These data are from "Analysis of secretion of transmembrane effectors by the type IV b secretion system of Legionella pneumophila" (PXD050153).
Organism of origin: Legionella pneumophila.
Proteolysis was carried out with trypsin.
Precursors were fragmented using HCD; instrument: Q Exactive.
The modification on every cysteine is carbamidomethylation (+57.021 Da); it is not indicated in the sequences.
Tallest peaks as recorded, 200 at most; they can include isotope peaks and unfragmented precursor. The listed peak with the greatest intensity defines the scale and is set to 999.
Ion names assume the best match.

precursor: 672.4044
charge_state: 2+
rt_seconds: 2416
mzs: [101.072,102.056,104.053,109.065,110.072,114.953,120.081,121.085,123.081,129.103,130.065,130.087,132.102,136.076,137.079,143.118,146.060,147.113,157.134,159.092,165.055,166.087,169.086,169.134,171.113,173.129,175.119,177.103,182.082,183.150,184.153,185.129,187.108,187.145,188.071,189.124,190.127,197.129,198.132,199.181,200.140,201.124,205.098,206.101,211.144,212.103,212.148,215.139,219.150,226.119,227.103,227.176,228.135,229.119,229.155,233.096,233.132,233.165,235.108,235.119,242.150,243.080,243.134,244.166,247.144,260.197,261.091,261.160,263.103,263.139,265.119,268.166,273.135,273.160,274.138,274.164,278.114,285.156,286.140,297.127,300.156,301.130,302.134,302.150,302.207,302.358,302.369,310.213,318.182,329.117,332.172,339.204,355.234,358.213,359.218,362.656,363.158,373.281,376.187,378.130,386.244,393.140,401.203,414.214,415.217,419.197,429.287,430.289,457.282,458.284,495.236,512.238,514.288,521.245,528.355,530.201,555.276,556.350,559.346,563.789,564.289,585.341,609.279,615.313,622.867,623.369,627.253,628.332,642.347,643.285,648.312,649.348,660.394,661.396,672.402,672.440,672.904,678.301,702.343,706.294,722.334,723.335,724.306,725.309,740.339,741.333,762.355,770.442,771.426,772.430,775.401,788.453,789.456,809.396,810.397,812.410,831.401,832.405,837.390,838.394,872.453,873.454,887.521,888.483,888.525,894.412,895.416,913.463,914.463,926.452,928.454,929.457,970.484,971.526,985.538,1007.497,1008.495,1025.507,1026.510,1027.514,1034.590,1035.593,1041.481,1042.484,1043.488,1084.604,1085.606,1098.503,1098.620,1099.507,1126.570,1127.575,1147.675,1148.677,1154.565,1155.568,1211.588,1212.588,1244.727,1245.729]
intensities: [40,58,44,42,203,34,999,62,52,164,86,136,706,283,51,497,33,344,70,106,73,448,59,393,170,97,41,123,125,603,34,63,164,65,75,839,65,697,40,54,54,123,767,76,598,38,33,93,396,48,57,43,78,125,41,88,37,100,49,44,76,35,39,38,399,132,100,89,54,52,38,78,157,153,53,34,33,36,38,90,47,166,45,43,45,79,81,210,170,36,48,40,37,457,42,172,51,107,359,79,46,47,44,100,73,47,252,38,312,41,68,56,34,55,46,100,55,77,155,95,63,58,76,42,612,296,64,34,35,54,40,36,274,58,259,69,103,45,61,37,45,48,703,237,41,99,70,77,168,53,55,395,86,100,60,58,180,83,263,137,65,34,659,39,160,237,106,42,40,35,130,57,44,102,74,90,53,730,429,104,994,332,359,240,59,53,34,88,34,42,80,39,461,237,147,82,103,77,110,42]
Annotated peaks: Imm-F at 120.081, y9 at 1034.590, b2 at 197.129, y8 at 887.521, y11^2+ at 622.867, y10 at 1147.675, internal PLF at 358.213, y7 at 788.453, a2 at 169.134, y1 at 147.113, y9 isotope at 1035.593, b4 at 457.282, y11^2+ isotope at 623.369, y6 at 660.394, precursor^2+ at 672.402, a4 at 429.287, y10 isotope at 1148.677, b3 at 310.213, y7-NH3 at 771.426, y1-H2O at 129.103, y8 isotope at 888.525, y5 at 559.346, y1-NH3 at 130.087, y2 at 260.197, y11 at 1244.727, y3 at 373.281, precursor^2+ isotope at 672.904, b9 at 971.526, y7 isotope at 789.456, b5 at 556.350, y7-H2O at 770.442, Imm-F isotope at 121.085, internal PLFVQ at 585.341, Imm-E at 102.056, y6 isotope at 661.396, b10 at 1084.604, y7-NH3 isotope at 772.430, internal GEL at 300.156, a5 at 528.355, internal TGEL at 401.203, y11 isotope at 1245.729, internal PLF isotope at 359.218, b4 isotope at 458.284, Imm-Q at 101.072, b2 isotope at 198.132, a4 isotope at 430.289, b10 isotope at 1085.606
Match: VPLFVQTGELIK (very strong)
PTMs: none | Explained intensity: 36% | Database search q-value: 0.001 | Measured neutral mass: 1342.794 Da | Order not shown by the fragments: G8-E9